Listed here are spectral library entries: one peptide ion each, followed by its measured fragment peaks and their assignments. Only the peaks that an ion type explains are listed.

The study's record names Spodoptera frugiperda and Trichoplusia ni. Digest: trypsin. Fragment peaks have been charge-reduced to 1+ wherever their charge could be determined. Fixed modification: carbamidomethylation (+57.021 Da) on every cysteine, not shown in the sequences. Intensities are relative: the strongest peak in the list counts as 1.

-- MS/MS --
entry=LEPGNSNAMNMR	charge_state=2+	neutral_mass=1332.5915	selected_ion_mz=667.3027
      mass  rel. int.        ion
================================
  155.0819      0.043    int. PG
  175.1195      0.019         y1
  215.1393      0.086         a2
  243.1339      0.042         b2
  269.1250      0.040   int. PGN
  306.1591      0.017         y2
  356.1553      0.020  int. PGNS
  420.2030      0.036         y3
  537.2343      0.028 y10-H2O 2+
  551.2451      0.080         y4
  622.2811      0.094         y5
  736.3238      0.093         y6
  823.3575      0.121         y7
  920.3760      0.015     y8-NH3
  937.3992      0.123         y8
  977.3939      0.043     y9-NH3
  994.4197      0.244         y9
 1074.4486      0.161    y10-NH3
 1091.4736      1.000        y10
Estimated confidence: almost certain, 99%

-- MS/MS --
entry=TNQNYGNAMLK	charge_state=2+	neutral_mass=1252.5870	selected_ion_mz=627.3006
      mass  rel. int.        ion
================================
  129.1019      0.098     y1-H2O
  130.0855      0.050     y1-NH3
  136.0759      0.107 immonium Y
  147.1125      0.265         y1
  198.0895      0.059     b2-H2O
  199.0717      0.115     b2-NH3
  216.0979      0.433         b2
  243.1093      0.245    int. NQ
  260.1975      0.305         y2
  327.1297      0.076     b3-NH3
  391.2398      0.215         y3
  441.1751      0.071     b4-NH3
  462.2751      0.120         y4
  576.3184      0.070         y5
  633.3438      0.690         y6
  796.4026      0.708         y7
  893.4265      0.192     y8-NH3
  910.4471      1.000         y8
 1021.4834      0.315     y9-NH3
 1038.5037      0.446         y9
Estimated confidence: almost certain, 99%

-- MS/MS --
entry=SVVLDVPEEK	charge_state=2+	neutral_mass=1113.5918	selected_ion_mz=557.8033
      mass  rel. int.        ion
================================
  129.1022      0.054     y1-H2O
  130.0863      0.027     y1-NH3
  147.1127      0.047         y1
  159.1127      1.000         a2
  169.1336      0.013 int. VP-CO
  171.1491      0.018 int. VV-CO
  185.1647      0.185 int. VL-CO
  187.1075      0.637         b2
  197.1284      0.015    int. VP
  199.1074      0.033 int. PE-CO
  199.1441      0.010    int. VV
  201.1232      0.014 int. LD-CO
  213.1595      0.080    int. VL
  215.1024      0.011    int. DV
  227.1024      0.122    int. PE
  229.1176      0.024    int. LD
  258.1447      0.131     y2-H2O
  276.1550      0.220         y2
  286.1757      0.151         b3
  326.1695      0.015   int. VPE
  328.1863      0.145   int. VLD
  356.1447      0.204   int. PEE
  387.1863      0.041     y3-H2O
  399.2590      0.026         b4
  405.1976      0.032         y3
  455.2131      0.021  int. VPEE
  484.2394      0.056     y4-H2O
  502.2503      0.863         y4
  583.3076      0.015     y5-H2O
  601.3184      0.226         y5
  716.3448      0.205         y6
  829.4286      0.179         y7
  928.4976      0.104         y8
Estimated confidence: almost certain, 99%

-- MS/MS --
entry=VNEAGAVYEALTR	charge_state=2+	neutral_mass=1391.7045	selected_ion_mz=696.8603
      mass  rel. int.        ion
================================
  136.0754      0.013 immonium Y
  175.1188      0.043         y1
  186.1240      0.031         a2
  197.0924      0.075     b2-NH3
  214.1188      0.228         b2
  216.0980      0.045 int. NE-CO
  226.0830      0.033 int. NE-H2O
  228.1329      0.014   int. GAV
  244.0929      0.110    int. NE
  263.1390      0.016    int. VY
  276.1669      0.025         y2
  297.1193      0.029 int. NEA-H2O
  315.1299      0.077   int. NEA
  315.1671      0.015         a3
  326.1343      0.070     b3-NH3
  343.1617      0.159         b3
  372.1523      0.015  int. NEAG
  389.2507      0.025         y3
  397.1695      0.066     b4-NH3
  414.1994      0.032         b4
  454.1961      0.016     b5-NH3
  460.2892      0.111         y4
  525.2277      0.039     b6-NH3
  542.2590      0.023         b6
  589.3311      0.103         y5
  752.3949      0.513         y6
  851.4622      0.439         y7
  922.5001      0.228         y8
  979.5216      1.000         y9
 1050.5583      0.661        y10
 1161.5906      0.043    y11-H2O
 1179.6025      0.411        y11
 1293.6500      0.073        y12
Estimated confidence: almost certain, 99%